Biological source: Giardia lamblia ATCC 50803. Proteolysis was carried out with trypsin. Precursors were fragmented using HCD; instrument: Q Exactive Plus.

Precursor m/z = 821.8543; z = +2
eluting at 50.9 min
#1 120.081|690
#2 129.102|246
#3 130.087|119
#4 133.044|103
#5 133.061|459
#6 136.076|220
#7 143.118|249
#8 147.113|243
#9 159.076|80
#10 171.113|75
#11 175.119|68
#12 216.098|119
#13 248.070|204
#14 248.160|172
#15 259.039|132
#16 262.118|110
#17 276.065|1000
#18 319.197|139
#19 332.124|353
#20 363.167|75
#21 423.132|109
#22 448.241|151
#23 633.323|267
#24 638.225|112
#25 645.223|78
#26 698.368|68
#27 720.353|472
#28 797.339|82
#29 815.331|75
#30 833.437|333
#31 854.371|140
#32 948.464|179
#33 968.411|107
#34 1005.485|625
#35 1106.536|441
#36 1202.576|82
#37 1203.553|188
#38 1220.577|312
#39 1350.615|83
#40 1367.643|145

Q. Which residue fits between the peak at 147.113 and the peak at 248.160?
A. The difference is 101.047, which corresponds to threonine (T), residue mass 101.048.

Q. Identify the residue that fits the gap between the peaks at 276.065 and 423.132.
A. That is a gap of 147.067, so it matches phenylalanine (F) (residue mass 147.068).

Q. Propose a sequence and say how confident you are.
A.
1) DC[+57.0215]FNTGDLSGQEATK (high)

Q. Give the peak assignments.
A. y1 at 147.113, y2 at 248.160, y3 at 319.197, y4 at 448.241, y6 at 633.323, y7 at 720.353, y8 at 833.437, y9 at 948.464, y10 at 1005.485, y11 at 1106.536, y12 at 1220.577, y13 at 1367.643, b2 at 276.065, b3 at 423.132, b5 at 638.225, y1-H2O at 129.102, y1-NH3 at 130.087, y12-H2O at 1202.576, y12-NH3 at 1203.553, y13-NH3 at 1350.615, a2 at 248.070, internal-TG at 159.076, internal-NT at 216.098, internal-FN at 262.118, internal-FNT at 363.167, F immonium at 120.081, C(cam) immonium at 133.044

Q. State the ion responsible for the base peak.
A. Peak m/z 276.065 -> b2: the first 2 residues (DC), charge 1+.

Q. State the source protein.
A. High cysteine membrane protein EGF-like (GL50803_00137727, A8BNN0, Giardia intestinalis), residues 112 to 126.